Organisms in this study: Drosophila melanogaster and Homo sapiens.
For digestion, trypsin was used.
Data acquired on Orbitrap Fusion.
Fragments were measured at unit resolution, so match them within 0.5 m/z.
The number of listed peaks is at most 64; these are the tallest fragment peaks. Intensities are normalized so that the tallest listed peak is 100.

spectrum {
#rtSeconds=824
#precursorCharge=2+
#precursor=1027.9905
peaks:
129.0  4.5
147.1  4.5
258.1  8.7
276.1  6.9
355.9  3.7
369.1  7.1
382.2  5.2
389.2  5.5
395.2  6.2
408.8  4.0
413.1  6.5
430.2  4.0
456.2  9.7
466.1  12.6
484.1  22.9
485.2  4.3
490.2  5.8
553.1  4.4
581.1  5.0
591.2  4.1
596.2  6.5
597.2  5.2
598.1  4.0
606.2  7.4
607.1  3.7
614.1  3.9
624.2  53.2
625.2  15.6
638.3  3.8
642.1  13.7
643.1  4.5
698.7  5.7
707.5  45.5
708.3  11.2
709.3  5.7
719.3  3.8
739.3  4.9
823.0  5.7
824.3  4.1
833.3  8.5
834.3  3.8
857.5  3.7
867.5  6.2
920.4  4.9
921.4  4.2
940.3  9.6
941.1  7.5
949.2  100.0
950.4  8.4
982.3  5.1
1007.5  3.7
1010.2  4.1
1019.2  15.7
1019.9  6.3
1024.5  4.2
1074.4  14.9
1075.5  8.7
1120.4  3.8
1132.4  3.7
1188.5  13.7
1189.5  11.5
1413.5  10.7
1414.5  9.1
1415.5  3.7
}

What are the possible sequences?
GTPSGGGGAPGAGGPGSGGGATTIEK (prob. 99%)

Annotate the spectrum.
- y24(2+), 949.2
- b9-H2O, 624.2
- y17(2+), 707.5
- precursor-H2O(2+), 1019.2
- b9-H2O+i, 625.2
- y12, 1074.4
- y14, 1188.5
- b9, 642.1
- y14+i, 1189.5
- y17, 1413.5
- y24-H2O(2+) or y24-NH3(2+), 940.3
- y17+i, 1414.5
- y2-H2O, 258.1
- y12+i, 1075.5
- y9, 833.3
- y2, 276.1
- y4, 490.2
- y3, 389.2
- b5-H2O, 382.2
- y10, 920.4
- b10, 739.3
- y1-H2O, 129.0
- b9+i, 643.1
- y1, 147.1
- b8-H2O, 553.1
- y5, 591.2
- a9, 614.1
- y7, 719.3
- y9+i, 834.3

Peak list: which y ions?
y1, y2, y3, y4, y5, y7, y9, y10, y12, y14, y17 and y24.

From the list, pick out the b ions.
b9 and b10.